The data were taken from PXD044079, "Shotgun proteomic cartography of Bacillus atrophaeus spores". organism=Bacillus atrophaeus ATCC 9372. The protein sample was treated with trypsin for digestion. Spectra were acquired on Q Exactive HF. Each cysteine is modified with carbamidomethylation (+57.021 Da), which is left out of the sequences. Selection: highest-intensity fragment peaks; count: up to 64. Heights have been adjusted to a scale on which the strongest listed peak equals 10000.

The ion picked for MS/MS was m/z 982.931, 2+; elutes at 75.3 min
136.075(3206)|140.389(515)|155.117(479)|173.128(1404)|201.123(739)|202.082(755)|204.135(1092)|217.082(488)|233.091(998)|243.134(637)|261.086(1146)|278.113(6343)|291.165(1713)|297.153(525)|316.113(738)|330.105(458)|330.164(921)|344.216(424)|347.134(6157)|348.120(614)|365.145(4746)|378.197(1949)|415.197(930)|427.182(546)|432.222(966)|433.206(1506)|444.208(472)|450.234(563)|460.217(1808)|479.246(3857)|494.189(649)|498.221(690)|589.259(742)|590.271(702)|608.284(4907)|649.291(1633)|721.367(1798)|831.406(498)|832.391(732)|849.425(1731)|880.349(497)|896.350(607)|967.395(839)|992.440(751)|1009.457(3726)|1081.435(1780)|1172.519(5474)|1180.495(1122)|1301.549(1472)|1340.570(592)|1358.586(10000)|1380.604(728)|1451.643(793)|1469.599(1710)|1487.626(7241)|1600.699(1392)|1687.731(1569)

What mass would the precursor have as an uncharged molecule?
It comes to 1963.847 Da, via (m/z − 1.00728) × 2.

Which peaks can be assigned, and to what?
204.135: y2 +GK; 291.165: y3 +S; 378.197: y4 +S; 479.246: y5 +T; 608.284: y6 +E; 721.367: y7 +I; 849.425: y8 +Q; 1009.457: y9 +C; 1172.519: y10 +Y; 1301.549: y11 +E; 1358.586: y12 +G; 1487.626: y13 +E; 1600.699: y14 +I; 1687.731: y15 +S; 278.113: b2 +YN; 365.145: b3 +S; 590.271: y6-18; 831.406: y8-18; 832.391: y8-17; 992.440: y9-17; 261.086: b2-17; 347.134: b3-18; 348.120: b3-17; 460.217: b4-18; 589.259: b5-18; 1469.599: b12-17; 173.128: SI-28 internal; 201.123: SI internal; 202.082: NS internal; 243.134: IE internal; 316.113: EGE internal; 330.164: SIE internal; 444.208: NSIE internal; 136.075: imm Y

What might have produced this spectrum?
YNSIEGEYCQIETSSGK - near certain

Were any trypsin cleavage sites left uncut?
No missed cleavages.

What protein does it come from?
Endoglucanase (BATR1942_02720, A0ABM5LUB2), residues 95 to 111.

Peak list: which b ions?
b2 and b3.

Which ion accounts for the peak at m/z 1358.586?
Assignment for m/z 1358.586: y12, i.e. the last 12 residues (GEYCQIETSSGK), charge 1+.